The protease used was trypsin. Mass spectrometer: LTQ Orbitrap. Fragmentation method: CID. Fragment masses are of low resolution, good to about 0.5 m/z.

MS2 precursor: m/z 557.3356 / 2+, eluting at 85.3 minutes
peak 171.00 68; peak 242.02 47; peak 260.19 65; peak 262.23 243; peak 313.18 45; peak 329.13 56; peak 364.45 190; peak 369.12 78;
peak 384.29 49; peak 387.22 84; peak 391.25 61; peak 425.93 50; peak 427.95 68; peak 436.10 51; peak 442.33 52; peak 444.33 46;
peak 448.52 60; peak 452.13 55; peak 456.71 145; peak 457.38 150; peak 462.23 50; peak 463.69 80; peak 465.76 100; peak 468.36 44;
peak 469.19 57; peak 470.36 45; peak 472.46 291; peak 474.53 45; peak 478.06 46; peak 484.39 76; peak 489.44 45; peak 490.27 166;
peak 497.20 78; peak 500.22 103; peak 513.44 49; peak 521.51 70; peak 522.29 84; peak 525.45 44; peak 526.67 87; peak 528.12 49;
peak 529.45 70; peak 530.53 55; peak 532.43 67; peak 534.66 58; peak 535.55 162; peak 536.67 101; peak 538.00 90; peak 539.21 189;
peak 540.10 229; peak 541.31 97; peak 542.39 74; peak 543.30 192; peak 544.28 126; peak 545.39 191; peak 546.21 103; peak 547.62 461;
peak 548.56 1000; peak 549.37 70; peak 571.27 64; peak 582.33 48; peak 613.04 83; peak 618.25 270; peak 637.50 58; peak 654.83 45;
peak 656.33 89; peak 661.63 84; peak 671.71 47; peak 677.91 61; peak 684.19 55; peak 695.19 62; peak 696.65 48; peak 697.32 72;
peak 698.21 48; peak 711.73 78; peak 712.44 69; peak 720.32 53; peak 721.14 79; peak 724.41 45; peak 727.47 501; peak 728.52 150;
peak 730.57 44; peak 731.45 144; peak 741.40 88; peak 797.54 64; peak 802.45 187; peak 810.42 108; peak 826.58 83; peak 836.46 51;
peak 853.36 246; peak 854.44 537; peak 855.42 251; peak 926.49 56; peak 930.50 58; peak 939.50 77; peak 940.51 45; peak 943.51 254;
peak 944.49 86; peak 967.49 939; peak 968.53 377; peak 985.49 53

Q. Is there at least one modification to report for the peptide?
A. No reportable modification.

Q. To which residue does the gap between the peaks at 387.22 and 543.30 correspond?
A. They sit 156.08 apart, and that matches arginine (R) (residue mass 156.10).

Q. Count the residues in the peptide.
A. Peptide length = 10 residues.

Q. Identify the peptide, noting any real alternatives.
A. AVTDRPTLIK
Match confidence: near certain

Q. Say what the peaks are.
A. b2+ at 171.00 | y2+ at 260.19 | y6++ at 364.45 | b4-H2O+ at 369.12 | b4+ at 387.22 | y8++ at 472.46 | b5+ at 543.30 | prec-H2O++ at 548.56 | y5+ at 571.27 | b7-NH3+ at 724.41 | y6+ at 727.47 | y6+ iso1 at 728.52 | b7+ at 741.40 | b8-H2O+ at 836.46 | b8+ at 854.44 | b8+ iso1 at 855.42 | y8-NH3+ at 926.49 | a9+ at 939.50 | y8+ at 943.51 | y8+ iso1 at 944.49 | b9+ at 967.49 | b9+ iso1 at 968.53

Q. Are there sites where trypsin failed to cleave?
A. The peptide contains none.

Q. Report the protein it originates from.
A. transketolase (KIW84_076434, A0A9D4VXU0, Pisum sativum), residues 309 to 318.